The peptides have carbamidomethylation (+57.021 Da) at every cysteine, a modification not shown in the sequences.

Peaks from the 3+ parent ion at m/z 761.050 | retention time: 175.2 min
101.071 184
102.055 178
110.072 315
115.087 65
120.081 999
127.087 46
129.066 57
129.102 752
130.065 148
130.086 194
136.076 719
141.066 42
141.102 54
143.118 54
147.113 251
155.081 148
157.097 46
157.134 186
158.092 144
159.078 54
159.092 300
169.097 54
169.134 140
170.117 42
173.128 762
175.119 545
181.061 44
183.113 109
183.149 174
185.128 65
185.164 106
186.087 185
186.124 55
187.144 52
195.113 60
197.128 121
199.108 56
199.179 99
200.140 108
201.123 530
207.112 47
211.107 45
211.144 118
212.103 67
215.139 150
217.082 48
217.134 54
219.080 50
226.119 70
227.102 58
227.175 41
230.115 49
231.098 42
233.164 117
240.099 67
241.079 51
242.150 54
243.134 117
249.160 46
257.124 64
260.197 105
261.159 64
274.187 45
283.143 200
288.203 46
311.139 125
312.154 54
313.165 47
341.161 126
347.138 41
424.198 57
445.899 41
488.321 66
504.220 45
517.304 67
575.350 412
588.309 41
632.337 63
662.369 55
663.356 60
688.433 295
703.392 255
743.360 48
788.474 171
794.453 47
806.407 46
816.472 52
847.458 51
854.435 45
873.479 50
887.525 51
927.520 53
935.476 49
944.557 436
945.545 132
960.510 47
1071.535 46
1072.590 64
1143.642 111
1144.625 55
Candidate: SLEPGWYSAM[Oxidation]AQGQAISTLVR (99%)
Calculated monoisotopic mass: 2280.1209 Da
Explained intensity: 40%
Backbone bonds with an ion: 11 of 20
From protein: D-glucuronyl C5-epimerase (GLCE, O94923)
Precursor neutral mass: 2280.128 Da
Fragment ions:
175.119 y1
274.187 y2
488.321 y4
575.350 y5
688.433 y6
887.525 y8
944.557 y9
1072.590 y10
1143.642 y11
806.407 y15(2+)
201.123 b2
158.092 y1-NH3
927.520 y9-NH3
183.113 b2-H2O
312.154 b3-H2O
173.128 a2
257.124 internal-AQG
341.161 internal-PGW
347.138 internal-M[Oxidation]AQ
504.220 internal-PGWY
101.071 Q immonium
102.055 E immonium
136.076 Y immonium
159.092 W immonium

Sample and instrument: This one is from Homo sapiens. Conditions of this sample: strain: HUVEC (primary human umbilical vein endothelial cells); material: endothelial cells; treatment: interleukin 1-beta; extract: nuclear protein fraction; method: label-free DDA, Q Exactive. The protein sample was treated with trypsin for digestion. Fragmentation technique: HCD.